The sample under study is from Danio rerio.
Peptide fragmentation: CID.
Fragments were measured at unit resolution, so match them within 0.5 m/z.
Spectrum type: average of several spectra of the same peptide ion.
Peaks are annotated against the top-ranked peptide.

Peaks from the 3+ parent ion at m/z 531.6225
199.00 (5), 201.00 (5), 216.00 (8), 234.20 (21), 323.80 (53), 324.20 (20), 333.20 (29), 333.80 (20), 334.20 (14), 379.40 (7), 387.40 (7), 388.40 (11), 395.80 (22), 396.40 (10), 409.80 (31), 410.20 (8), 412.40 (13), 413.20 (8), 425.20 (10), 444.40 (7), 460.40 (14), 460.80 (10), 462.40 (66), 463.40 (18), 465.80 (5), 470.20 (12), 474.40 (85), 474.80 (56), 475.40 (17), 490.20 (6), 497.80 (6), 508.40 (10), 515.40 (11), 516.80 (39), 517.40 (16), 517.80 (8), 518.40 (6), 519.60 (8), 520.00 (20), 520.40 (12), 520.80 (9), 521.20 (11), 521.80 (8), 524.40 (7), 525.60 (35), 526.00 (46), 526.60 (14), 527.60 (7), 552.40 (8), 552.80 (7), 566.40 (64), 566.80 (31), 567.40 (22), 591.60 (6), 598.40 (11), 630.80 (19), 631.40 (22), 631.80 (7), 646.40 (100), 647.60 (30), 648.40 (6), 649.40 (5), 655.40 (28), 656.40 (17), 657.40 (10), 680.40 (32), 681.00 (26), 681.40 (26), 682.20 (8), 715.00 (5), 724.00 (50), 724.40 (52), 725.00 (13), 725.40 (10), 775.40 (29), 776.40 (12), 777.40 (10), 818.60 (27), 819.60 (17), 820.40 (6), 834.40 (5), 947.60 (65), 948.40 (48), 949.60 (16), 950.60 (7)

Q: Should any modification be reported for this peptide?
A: No, none to report.

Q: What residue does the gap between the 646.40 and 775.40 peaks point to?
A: The spacing of 129.00 matches glutamate (E), whose residue mass is 129.04.

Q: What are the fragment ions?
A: 234.20 = y_2; 323.80 = y_6++; 333.20 = y_3; 388.40 = y_7++; 409.80 = b_8++; 412.40 = b_4; 462.40 = y_4; 463.40 = y_4 iso1; 474.40 = b_9++; 526.00 = p-H2O+++; 566.40 = b_11++; 591.60 = y_11++; 598.40 = b_6; 630.80 = b_12++; 646.40 = y_6; 647.60 = y_6 iso1; 655.40 = b_7; 680.40 = b_13++; 715.00 = b_14-H2O++; 724.00 = b_14++; 775.40 = y_7; 776.40 = y_7 iso1; 818.60 = b_8; 819.60 = b_8 iso1; 947.60 = b_9; 948.40 = b_9 iso1

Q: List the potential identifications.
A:
1. KGIIDAGYEIAEVSK, probability 0.99